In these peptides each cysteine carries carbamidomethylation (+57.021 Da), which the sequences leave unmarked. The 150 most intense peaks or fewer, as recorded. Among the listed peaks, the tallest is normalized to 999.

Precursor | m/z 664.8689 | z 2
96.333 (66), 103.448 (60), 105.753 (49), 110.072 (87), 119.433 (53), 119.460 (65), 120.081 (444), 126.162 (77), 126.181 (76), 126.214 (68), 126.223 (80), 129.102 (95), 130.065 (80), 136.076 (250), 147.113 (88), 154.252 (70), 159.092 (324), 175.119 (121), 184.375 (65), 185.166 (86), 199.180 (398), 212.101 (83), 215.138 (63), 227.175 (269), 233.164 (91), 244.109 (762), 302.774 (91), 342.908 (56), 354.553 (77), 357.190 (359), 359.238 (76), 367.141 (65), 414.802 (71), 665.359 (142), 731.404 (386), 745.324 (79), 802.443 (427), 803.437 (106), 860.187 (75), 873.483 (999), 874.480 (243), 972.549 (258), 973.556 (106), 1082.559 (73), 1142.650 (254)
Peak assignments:
m/z 175.119: y1 +R
m/z 359.238: y3 +LA
m/z 731.404: y7
m/z 802.443: y8 +A
m/z 873.483: y9 +A
m/z 972.549: y10 +V
m/z 1142.650: y12 +GL
m/z 244.109: b2 +WG
m/z 357.190: b3 +L
m/z 159.092: W immonium
m/z 874.480: y9 iso1
m/z 973.556: y10 iso1
First choice: WGLVAAGLSDLAR - near certain
Modified residues: none | Formula: C60H97N17O17 | Intensity explained: 55% | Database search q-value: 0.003 | Source protein: Mitochondrial pyruvate carrier (Mpc2a, Q9VHB1) | Organism: Drosophila melanogaster | Order taken from the database: G7-D10, L11-A12

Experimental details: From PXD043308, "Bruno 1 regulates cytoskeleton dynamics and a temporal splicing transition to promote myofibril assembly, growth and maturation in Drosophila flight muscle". The origin of the sample is Drosophila melanogaster. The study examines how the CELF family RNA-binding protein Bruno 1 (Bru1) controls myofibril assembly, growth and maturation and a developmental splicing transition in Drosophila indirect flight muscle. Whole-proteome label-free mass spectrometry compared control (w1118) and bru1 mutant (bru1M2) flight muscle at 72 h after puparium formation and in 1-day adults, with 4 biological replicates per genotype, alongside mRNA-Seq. Conditions of this sample: material: flight muscle. Proteins were proteolysed with trypsin. MS2 spectra: HCD, acquired on Q Exactive HF.